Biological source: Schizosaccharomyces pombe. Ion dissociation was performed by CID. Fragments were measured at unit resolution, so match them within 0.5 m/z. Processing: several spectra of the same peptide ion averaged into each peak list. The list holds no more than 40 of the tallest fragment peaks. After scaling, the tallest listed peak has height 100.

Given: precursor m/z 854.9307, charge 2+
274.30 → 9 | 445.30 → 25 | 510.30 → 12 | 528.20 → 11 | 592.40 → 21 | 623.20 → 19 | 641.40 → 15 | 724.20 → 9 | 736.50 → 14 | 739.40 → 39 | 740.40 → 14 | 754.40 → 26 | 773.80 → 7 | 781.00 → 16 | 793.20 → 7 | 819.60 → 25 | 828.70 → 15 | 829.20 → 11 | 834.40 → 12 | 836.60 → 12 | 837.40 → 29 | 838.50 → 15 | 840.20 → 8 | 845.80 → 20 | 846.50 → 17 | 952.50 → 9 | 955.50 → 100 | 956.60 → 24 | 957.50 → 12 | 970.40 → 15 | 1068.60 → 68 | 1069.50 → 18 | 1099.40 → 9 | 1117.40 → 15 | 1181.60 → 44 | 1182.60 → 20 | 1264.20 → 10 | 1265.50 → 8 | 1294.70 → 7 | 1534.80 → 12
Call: SPDDILITDFFGNVR
Estimated probability: 99%
Close rivals: none
Theoretical neutral mass: 1707.8468 Da; Explained intensity: 73%; Cleavages seen: 9 of 14; Order not fixed by the main ion series: S1-D4, T8-D9, G12-N13
Interpreted peaks:
274.30 → 9 (y_2) | 445.30 → 25 (y_4) | 510.30 → 12 (b_5-18) | 528.20 → 11 (b_5) | 592.40 → 21 (y_5) | 623.20 → 19 (b_6-18) | 641.40 → 15 (b_6) | 724.20 → 9 (none) | 736.50 → 14 (b_7-18) | 739.40 → 39 (y_6) | 740.40 → 14 (y_6 M+1) | 754.40 → 26 (b_7) | 773.80 → 7 (none) | 781.00 → 16 (none) | 793.20 → 7 (none) | 819.60 → 25 (none) | 828.70 → 15 (none) | 829.20 → 11 (none) | 834.40 → 12 (none) | 836.60 → 12 (none) | 837.40 → 29 (y_7-17 or b_8-18) | 838.50 → 15 (none) | 840.20 → 8 (none) | 845.80 → 20 (prec-18^2) | 846.50 → 17 (none) | 952.50 → 9 (b_9-18) | 955.50 → 100 (y_8) | 956.60 → 24 (y_8 M+1) | 957.50 → 12 (none) | 970.40 → 15 (b_9) | 1068.60 → 68 (y_9) | 1069.50 → 18 (y_9 M+1) | 1099.40 → 9 (none) | 1117.40 → 15 (none) | 1181.60 → 44 (y_10) | 1182.60 → 20 (y_10 M+1) | 1264.20 → 10 (none) | 1265.50 → 8 (none) | 1294.70 → 7 (y_11) | 1534.80 → 12 (b_14)